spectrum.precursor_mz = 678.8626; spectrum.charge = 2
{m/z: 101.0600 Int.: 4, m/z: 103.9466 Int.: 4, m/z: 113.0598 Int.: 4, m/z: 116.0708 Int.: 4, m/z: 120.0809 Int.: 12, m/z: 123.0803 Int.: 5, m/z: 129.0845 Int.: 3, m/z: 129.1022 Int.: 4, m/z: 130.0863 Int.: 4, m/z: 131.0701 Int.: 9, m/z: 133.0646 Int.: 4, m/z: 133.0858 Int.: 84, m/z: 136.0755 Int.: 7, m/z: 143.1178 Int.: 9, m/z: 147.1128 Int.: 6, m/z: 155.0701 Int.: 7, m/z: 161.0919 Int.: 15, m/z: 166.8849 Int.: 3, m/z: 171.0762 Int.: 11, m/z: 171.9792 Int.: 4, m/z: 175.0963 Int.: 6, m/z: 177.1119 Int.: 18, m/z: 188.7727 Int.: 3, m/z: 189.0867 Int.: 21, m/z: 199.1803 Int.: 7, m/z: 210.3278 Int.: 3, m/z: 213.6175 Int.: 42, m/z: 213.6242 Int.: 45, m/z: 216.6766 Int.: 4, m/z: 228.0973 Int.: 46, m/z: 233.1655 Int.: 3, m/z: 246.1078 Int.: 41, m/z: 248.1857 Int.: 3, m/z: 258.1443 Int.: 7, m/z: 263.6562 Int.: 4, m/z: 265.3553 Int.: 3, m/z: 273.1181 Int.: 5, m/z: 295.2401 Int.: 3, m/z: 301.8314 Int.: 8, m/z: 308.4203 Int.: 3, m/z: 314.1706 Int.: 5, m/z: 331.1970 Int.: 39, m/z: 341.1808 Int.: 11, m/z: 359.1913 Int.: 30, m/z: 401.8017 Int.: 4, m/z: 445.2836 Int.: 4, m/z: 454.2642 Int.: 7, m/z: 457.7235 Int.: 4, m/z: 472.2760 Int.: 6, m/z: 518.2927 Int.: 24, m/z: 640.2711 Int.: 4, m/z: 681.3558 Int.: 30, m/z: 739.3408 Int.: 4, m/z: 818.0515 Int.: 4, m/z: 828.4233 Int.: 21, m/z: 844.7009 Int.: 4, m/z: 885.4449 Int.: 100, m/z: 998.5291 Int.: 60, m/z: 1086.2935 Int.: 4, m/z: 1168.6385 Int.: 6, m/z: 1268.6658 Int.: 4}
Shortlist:
1. TSGLLGFYGSQVK (secure, 99%)
Calculated mass: 1355.7085 Da
Precursor error: +1.6 ppm
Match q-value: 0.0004
Fragment assignments:
  147.1128 y1
  518.2927 y5
  681.3558 y6
  341.1808 y6++
  828.4233 y7
  885.4449 y8
  998.5291 y9
  1168.6385 y11
  189.0867 b2
  246.1078 b3
  359.1913 b4
  472.2760 b5
  129.1022 y1-H2O
  130.0863 y1-NH3
  171.0762 b2-H2O
  228.0973 b3-H2O
  454.2642 b5-H2O
  161.0919 a2
  331.1970 a4
  258.1443 int. SGL
  273.1181 int. GSQ
  120.0809 imm(F)
  136.0755 imm(Y)

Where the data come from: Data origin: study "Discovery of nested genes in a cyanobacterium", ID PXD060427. The sample under study is from Synechocystis sp. PCC 6803. High-density culture, rhamnose induction 24 h, bead lysis, DDM solubilisation, anti-FLAG M2 co-IP, FLAG peptide elution; Lys-C/trypsin digestion, StageTip cleanup; EASY-nLC 1200 C18 36 min gradient, Q Exactive HF DDA top7 HCD. Enzyme: trypsin. Tandem mass spectra were obtained on Q Exactive HF. Peaks come from MaxQuant's processed lists, in which most multiply charged fragments are given as 1+.